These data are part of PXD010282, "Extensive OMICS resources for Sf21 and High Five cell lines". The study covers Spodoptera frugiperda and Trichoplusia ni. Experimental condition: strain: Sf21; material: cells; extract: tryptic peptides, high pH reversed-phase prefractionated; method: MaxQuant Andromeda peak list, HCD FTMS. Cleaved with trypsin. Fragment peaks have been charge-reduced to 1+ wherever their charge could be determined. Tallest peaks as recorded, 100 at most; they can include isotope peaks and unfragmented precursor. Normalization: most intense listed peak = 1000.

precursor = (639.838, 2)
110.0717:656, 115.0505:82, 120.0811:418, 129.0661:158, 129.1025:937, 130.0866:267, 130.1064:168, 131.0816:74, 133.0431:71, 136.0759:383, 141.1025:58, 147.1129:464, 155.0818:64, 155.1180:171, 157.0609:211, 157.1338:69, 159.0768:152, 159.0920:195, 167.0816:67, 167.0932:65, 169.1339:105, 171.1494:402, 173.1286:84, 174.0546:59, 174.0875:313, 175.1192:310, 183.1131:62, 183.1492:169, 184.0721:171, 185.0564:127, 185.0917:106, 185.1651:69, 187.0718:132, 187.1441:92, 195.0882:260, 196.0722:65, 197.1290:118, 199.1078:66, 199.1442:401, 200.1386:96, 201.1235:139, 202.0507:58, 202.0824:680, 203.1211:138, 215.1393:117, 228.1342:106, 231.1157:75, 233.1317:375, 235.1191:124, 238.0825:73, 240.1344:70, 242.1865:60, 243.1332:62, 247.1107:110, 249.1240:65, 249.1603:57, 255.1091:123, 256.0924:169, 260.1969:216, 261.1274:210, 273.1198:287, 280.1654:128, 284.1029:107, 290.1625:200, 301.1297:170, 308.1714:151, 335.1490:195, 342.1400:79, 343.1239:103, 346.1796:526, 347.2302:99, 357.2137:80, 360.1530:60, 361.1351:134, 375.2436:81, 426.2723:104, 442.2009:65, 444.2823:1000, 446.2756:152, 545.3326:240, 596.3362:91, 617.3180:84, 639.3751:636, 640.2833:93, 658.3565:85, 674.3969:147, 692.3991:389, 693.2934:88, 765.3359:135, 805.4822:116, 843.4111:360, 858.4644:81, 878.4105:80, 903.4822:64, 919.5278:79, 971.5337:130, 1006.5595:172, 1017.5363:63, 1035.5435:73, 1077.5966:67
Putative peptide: NSASNIFTPSLK
Est. probability: 99%
Calculated mass: 1277.6616 Da; Matched intensity: 41%; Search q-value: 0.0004
Fragment ions:
- y4, 444.2823
- y1-H2O, 129.1025
- b2, 202.0824
- FTP internal, 346.1796
- y1, 147.1129
- imm. F, 120.0811
- y6, 692.3991
- a2, 174.0875
- b3, 273.1198
- y1-NH3, 130.0866
- y5, 545.3326
- y2, 260.1969
- y9, 1006.5595
- b2-H2O, 184.0721
- b3-NH3, 256.0924
- y1-H2O isotope, 130.1064
- b2-NH3, 185.0564
- b3-H2O, 255.1091
- y7, 805.4822
- y4-H2O, 426.2723
- b4-NH3, 343.1239
- y3, 347.2302
- y8, 919.5278
- b4-H2O, 342.1400
- y10, 1077.5966
- y2-H2O, 242.1865
- b4, 360.1530